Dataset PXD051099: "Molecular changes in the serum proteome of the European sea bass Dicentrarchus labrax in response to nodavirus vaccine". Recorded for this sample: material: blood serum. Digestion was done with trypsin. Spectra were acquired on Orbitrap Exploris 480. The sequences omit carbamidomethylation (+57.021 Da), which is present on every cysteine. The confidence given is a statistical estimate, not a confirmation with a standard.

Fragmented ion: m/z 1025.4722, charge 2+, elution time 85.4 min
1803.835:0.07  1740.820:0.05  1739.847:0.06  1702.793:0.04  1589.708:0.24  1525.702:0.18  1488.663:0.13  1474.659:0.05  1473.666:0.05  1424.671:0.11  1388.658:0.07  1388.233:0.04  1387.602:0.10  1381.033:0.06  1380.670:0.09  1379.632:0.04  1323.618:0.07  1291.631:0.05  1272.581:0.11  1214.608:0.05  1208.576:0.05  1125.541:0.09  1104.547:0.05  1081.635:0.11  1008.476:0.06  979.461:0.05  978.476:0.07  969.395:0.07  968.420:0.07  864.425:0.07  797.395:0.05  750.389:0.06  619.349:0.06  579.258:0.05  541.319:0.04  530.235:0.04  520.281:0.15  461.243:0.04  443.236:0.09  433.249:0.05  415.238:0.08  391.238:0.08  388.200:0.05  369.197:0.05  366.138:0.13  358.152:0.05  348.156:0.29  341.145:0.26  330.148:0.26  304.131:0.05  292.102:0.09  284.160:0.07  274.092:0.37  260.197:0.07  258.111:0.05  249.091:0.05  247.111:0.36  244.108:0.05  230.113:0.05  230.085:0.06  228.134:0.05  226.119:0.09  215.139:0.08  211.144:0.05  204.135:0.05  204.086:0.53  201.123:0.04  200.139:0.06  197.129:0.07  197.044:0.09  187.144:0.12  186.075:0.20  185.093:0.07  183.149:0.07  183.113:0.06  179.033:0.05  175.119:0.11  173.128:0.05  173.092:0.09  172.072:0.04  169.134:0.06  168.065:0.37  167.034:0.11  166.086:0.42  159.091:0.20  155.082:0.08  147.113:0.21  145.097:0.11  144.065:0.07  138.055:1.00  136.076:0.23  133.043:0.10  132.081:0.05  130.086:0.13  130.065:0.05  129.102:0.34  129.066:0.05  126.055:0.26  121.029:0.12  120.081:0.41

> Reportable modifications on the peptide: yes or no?
Yes, list oxidation on M2 and oxidation on M8.

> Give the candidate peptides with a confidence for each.
VM[Oxidation]TITTDM[Oxidation]FNNMVEMIK (confidence 99%)

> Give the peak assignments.
120.08 is F immonium, 247.11 is b2, 129.10 is y1-H2O, 348.16 is b3, 330.15 is b3-H2O, 1589.71 is y13, 147.11 is y1, 1525.70 is y13-CH4SO, 520.28 is y4, 1488.66 is y12, 130.09 is y1-NH3, 1272.58 is y10, 1387.60 is y11, 1125.54 is y9, 443.24 is b4-H2O, 391.24 is y3, 284.16 is b3-CH4SO, 864.43 is y7, 978.48 is y8, 1803.84 is y15, 260.20 is y2, 619.35 is y5, 183.11 is b2-CH4SO, 750.39 is y6, 1008.48 is b9-CH4SO, 433.25 is a4, 1208.58 is y10-CH4SO, 1702.79 is y14, 461.24 is b4

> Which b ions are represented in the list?
b2, b3 and b4.

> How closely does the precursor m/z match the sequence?
m/z (calc) = 1025.4718; error = +0.4 ppm.

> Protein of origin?
Vitellogenin domain-containing protein (apobb.1, A0A8C4GX89), residues 2395 to 2411.